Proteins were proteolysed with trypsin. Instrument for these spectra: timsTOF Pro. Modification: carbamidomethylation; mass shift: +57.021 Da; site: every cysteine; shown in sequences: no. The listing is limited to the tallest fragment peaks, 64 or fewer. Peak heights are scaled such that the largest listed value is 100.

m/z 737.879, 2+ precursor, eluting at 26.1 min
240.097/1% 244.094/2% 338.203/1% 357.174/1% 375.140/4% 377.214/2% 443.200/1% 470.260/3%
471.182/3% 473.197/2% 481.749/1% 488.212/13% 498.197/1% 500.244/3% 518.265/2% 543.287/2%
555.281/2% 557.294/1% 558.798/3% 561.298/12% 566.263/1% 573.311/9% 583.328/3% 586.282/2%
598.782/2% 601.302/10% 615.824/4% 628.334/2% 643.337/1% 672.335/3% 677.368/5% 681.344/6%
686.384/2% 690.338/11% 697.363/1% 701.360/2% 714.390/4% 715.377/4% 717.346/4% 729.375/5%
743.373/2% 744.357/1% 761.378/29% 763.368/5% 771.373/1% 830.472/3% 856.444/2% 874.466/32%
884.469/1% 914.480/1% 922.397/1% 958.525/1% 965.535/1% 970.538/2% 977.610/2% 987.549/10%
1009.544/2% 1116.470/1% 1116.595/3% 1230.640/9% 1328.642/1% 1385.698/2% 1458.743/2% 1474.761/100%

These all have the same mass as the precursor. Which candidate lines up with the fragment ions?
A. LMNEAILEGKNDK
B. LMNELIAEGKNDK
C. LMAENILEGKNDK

Answer: B
A count of matched b and y ions gives 12 for A, 15 for B and 8 for C.

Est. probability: 99%
Matched peaks: 244.094 is NE internal, 470.260 is NELI internal, 471.182 is b4-NH3+, 488.212 is b4+, 543.287 is y5-H2O+, 558.798 is y10++, 561.298 is y5+, 573.311 is a5+, 601.302 is b5+, 615.824 is y11++, 672.335 is y6-H2O+, 681.344 is y12++, 690.338 is y6+, 697.363 is b6-NH3+, 714.390 is b6+, 729.375 is prec-NH3++, 743.373 is y7-H2O+, 744.357 is y7-NH3+, 761.378 is y7+, 856.444 is y8-H2O+, 874.466 is y8+, 914.480 is b8+, 970.538 is y9-NH3+, 987.549 is y9+, 1116.595 is y10+, 1230.640 is y11+, 1328.642 is b12+, 1474.761 is prec+